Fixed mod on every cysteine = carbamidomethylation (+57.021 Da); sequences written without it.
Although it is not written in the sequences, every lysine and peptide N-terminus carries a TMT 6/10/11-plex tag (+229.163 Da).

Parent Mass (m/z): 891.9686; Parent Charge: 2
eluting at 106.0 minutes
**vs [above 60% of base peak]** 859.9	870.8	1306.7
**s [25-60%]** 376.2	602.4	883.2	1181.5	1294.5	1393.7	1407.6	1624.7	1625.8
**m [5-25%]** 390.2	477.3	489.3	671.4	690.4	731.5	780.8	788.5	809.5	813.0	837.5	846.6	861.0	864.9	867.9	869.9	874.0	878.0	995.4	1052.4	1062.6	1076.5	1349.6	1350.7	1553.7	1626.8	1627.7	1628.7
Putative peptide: CSPFCNGEILK
Confidence: 99%
Not ruled out: nothing close
Modified residues: only the fixed ones
Molecular formula: C72[13C]8H129N17[15N]2O22S2
Calculated monoisotopic mass: 1781.9210 Da
Intensity explained: 47%
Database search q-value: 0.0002
Assigned peaks: 1306.7 y(9); 883.2 precursor-H2O 2+; 1407.6 b(10); 1181.5 b(8); 376.2 y(1); 1294.5 b(9); 602.4 y(3); 1393.7 y(10); 489.3 y(2); 477.3 b(2); 788.5 y(5); 390.2 b(1); 1062.6 y(7); 995.4 b(6); 1052.4 b(7); 731.5 y(4)

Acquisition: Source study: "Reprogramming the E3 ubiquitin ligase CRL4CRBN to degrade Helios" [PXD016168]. This sample is of Homo sapiens origin. The sample: run type: fraction series; strain: Jurkat; material: cells; health: T-cell acute lymphoblastic leukemia cell line; time: 4 hours; tmt channels: vehicle (DMSO) x3, ALV1 1 µM, ALV2 1 µM; fraction: 5. The proteins had been digested by trypsin. Run on Orbitrap Fusion Lumos, fragmented with CID. MS2 resolution: low (0.5 m/z tolerance).